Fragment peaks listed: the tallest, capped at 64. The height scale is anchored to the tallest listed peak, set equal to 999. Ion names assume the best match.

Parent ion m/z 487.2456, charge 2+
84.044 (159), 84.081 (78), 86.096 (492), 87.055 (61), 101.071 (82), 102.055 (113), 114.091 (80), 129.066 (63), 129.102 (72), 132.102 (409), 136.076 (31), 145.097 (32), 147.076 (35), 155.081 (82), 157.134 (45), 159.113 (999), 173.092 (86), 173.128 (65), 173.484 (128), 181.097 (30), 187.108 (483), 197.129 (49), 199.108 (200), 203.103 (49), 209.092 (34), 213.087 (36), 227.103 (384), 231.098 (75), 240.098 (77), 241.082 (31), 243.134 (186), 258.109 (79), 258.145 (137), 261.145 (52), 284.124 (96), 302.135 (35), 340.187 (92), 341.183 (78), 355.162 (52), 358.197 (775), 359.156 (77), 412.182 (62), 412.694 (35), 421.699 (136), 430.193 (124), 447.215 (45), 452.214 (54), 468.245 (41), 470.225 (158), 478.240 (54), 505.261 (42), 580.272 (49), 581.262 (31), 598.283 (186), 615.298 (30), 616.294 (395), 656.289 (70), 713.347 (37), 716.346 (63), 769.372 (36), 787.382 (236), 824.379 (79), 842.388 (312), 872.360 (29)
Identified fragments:
mz,ion
132.102,y1 +L
261.145,y2 +E
358.197,y3 +P
615.298,y5 +EQ
716.346,y6 +T
787.382,y7 +A
187.108,b2 +SV
258.145,b3 +A
616.294,b6 +TEQ
713.347,b7 +P
842.388,b8 +E
114.091,y1-18
243.134,y2-18
340.187,y3-18
468.245,y4-18
769.372,y7-18
341.183,b4-18
470.225,b5-18
598.283,b6-18
824.379,b8-18
159.113,a2
478.240,precursor-18^2
145.097,internal AT-28
155.081,internal AT-18
173.092,internal AT
199.108,internal PE-28
203.103,internal TE-28
209.092,internal PE-18
213.087,internal TE-18
227.103,internal PE
231.098,internal TE
240.098,internal EQ-18
258.109,internal EQ
284.124,internal ATE-18
302.135,internal ATE
355.162,internal EQP
359.156,internal TEQ
430.193,internal ATEQ
84.044,Imm-E-18
86.096,Imm-L/I
101.071,Imm-Q
102.055,Imm-E
Best candidate: SVATEQPEL, 99%
Modified residues: none; Elemental formula: C41H68N10O17; Intensity explained: 85%; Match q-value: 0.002; From protein: Nucleolar RNA helicase 2 (DDX21, Q9NR30); Organism: Homo sapiens; Order not fixed by the main ion series: S1-V2, E5-Q6

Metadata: The sample originates from Homo sapiens. Sample details: run type: fraction series; strain: SK-N-MC expressing HLA-A*02:01; material: cells; health: Ewing sarcoma; treatment: interferon gamma; dose: 100 IU/mL; time: 24 h; extract: HLA class I peptides (bb7.2 immunoprecipitation); fraction: 3. Which protease was used? None; the peptides were measured undigested. Acquired on Orbitrap Fusion with HCD.